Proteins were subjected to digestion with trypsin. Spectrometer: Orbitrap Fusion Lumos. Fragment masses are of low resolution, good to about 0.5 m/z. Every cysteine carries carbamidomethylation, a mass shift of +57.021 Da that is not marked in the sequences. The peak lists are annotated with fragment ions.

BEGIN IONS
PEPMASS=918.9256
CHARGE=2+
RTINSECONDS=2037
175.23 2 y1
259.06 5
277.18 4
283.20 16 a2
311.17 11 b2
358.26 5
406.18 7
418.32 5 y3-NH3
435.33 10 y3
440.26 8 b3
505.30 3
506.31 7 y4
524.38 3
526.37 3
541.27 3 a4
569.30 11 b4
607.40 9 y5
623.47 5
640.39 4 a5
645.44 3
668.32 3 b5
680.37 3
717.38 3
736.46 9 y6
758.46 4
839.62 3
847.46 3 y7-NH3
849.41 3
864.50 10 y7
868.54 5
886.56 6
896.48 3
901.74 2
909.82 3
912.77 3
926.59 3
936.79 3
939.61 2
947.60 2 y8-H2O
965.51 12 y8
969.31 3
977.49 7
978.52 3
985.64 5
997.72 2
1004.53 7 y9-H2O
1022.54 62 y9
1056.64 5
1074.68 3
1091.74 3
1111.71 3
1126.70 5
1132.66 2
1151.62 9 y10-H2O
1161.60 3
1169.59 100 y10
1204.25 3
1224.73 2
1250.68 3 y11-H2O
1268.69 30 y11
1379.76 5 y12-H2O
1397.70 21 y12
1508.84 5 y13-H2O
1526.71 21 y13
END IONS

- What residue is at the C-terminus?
  That is arginine (R).

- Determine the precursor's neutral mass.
  1835.837 Da = 2 × (m/z − 1.00728).

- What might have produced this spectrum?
  YFEEVFGTQETAPYR
Certainty: 99%

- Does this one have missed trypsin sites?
  Missed cleavages: none.

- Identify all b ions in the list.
  b2, b3, b4 and b5.